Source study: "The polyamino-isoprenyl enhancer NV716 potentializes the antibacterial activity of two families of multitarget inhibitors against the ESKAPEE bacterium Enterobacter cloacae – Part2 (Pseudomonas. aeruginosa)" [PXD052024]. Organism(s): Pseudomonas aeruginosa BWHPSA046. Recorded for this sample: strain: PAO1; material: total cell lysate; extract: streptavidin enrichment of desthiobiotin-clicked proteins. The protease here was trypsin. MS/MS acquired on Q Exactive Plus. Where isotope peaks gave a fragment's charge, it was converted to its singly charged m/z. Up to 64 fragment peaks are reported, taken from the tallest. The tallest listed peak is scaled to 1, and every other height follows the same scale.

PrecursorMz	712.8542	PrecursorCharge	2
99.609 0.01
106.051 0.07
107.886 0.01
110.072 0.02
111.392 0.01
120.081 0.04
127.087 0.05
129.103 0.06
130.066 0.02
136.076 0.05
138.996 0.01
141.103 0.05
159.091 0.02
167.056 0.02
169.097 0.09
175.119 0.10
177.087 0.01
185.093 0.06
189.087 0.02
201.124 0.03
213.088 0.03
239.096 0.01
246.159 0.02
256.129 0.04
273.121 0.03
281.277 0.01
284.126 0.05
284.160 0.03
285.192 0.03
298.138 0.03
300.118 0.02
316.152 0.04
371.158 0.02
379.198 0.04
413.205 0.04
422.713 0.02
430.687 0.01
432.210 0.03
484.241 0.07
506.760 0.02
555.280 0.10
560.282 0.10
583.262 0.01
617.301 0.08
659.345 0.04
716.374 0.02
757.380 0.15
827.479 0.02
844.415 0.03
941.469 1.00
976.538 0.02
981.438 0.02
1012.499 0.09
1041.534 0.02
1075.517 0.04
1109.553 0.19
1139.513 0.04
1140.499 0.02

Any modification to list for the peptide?
None.

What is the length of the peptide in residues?
A total of 13 residues.

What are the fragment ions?
175.119 [y(1)] | 757.380 [y(6)] | 379.198 [y(6)²⁺] | 844.415 [y(7)] | 422.713 [y(7)²⁺] | 941.469 [y(8)] | 1012.499 [y(9)] | 506.760 [y(9)²⁺] | 1109.553 [y(10)] | 555.280 [y(10)²⁺] | 201.124 [b(2)] | 316.152 [b(3)] | 413.205 [b(4)] | 484.241 [b(5)] | 273.121 [y(2)-NH3] | 298.138 [b(3)-H2O] | 141.103 [int(PA-CO)] | 169.097 [int(PA)] | 185.093 [int(PS)] | 213.088 [int(DP)] | 256.129 [int(APS)] | 284.126 [int(DPA)] | 300.118 [int(SDP)] | 371.158 [int(SDPA)]

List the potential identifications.
LSDPAPSPEQLDR
Probability correct: 0.99

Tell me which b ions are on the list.
b2, b3, b4 and b5.